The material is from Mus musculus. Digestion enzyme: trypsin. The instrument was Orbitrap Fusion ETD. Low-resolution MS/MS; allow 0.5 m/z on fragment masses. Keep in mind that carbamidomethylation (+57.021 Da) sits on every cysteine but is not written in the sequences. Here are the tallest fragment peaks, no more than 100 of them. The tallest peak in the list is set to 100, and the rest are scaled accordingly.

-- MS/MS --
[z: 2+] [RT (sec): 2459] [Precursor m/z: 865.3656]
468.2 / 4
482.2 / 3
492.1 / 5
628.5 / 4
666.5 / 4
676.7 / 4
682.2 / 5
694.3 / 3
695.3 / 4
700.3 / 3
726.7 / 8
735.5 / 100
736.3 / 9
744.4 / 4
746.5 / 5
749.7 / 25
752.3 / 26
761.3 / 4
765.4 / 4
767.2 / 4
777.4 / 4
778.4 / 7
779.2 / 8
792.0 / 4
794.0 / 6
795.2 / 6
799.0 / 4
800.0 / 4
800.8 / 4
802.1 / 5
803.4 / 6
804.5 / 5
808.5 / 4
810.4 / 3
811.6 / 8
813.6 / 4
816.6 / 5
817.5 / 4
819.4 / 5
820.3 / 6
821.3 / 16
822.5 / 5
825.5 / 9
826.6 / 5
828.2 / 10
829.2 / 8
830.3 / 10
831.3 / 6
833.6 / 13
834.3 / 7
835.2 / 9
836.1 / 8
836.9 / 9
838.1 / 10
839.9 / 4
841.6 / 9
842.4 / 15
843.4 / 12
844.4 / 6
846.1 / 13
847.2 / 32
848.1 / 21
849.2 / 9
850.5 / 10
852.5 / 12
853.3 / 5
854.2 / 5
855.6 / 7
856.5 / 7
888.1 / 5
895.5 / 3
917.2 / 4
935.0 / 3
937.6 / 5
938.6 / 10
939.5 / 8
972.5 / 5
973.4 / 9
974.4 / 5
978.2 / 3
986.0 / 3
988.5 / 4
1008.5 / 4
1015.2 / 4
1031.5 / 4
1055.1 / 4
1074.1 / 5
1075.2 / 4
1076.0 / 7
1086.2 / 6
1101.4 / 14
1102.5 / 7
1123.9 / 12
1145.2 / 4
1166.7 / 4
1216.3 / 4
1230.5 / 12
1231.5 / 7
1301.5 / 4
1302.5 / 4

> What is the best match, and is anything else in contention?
{"EMPAAEQMCFETSAK": "secure"}

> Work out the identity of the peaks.
- 482.2: b(5)-18
- 682.2: y(6)
- 735.5: y(13)^2
- 842.4: y(7)
- 973.4: y(8)
- 974.4: y(8) iso1
- 1101.4: y(9)
- 1102.5: y(9) iso1
- 1230.5: y(10)
- 1231.5: y(10) iso1
- 1301.5: y(11)
- 1302.5: y(11) iso1

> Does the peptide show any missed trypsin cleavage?
No missed sites.

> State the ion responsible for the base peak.
At m/z 735.5 the ion is y(13)^2, which denotes the last 13 residues (PAAEQMCFETSAK), charge 2+.